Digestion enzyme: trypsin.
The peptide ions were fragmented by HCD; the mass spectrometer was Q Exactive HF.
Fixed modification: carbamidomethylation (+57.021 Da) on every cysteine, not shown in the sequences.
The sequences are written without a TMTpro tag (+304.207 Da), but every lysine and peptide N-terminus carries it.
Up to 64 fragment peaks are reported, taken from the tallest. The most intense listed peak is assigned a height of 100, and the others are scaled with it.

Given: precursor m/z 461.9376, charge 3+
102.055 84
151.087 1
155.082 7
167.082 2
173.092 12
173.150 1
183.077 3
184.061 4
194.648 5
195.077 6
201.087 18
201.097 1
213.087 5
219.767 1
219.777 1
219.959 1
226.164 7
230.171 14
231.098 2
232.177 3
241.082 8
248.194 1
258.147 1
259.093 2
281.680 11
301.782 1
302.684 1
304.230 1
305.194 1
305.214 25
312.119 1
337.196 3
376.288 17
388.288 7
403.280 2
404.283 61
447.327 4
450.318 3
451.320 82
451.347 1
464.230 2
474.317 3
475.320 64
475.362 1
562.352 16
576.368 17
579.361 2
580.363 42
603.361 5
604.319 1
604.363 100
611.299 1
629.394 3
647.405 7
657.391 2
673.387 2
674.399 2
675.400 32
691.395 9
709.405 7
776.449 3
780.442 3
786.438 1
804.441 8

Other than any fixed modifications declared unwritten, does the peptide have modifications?
No, there is none to report.

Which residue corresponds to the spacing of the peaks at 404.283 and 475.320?
The gap is 71.037, which matches alanine (A), residue mass 71.037.

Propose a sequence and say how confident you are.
{"VAEAEEK": 0.99}

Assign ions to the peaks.
mz,ion
451.320,y1+
226.164,y1++
580.363,y2+
709.405,y3+
780.442,y4+
404.283,b1+
475.320,b2+
604.363,b3+
675.400,b4+
804.441,b5+
562.352,y2-H2O+
281.680,y2-H2O++
691.395,y3-H2O+
657.391,b4-H2O+
786.438,b5-H2O+
376.288,a1+
447.327,a2+
576.368,a3+
647.405,a4+
776.449,a5+
173.092,int AE-CO
183.077,int AE-H2O
201.087,int AE
231.098,int EE-CO
241.082,int EE-H2O
259.093,int EE
102.055,E immonium
305.214,whole tag

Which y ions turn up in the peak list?
y1, y2, y3 and y4.

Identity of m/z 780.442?
Assignment for m/z 780.442: y4+, i.e. the last 4 residues (AEEK), charge 1+.